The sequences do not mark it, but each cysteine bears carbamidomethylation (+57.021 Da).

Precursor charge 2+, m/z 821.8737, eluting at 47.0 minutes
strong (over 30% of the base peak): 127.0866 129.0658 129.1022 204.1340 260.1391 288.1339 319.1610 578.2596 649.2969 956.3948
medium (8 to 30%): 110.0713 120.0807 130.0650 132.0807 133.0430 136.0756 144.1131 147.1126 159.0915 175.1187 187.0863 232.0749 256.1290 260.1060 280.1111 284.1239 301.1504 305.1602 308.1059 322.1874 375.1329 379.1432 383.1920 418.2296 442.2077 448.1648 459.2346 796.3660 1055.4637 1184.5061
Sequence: [Carbamyl]-TWKEVCFACVDGK
Assignment confidence: fair
Alternatives: TWK[Carbamyl]EVCFACVDGK - speculative
Too few site-determining ions to place the modification firmly.
Taxon: Homo sapiens
Neutral mass: 1641.733 Da
Assignments, taking the likeliest candidate: immonium F (120.0807), y1-H2O (129.1022), immonium C(cam) (133.0430), y1 (147.1126), immonium W (159.0915), y2 (204.1340), y3-H2O (301.1504), y3 (319.1610), int(CVD) (375.1329), int(CFA) (379.1432), y4 (418.2296), b3-NH3 (442.2077), b3 (459.2346), y5 (578.2596), y6 (649.2969), y7 (796.3660), y8 (956.3948), y9 (1055.4637), y10 (1184.5061)

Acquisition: The sample is from Homo sapiens. Experimental condition: clinical group: histologically normal; time: adult; material: CD4+ T cells; extract: SDS-PAGE gel protein fractionation; method: gel fractionation, LTQ Orbitrap Velos; fraction: 38. Digestion was done with trypsin. Fragmentation = HCD.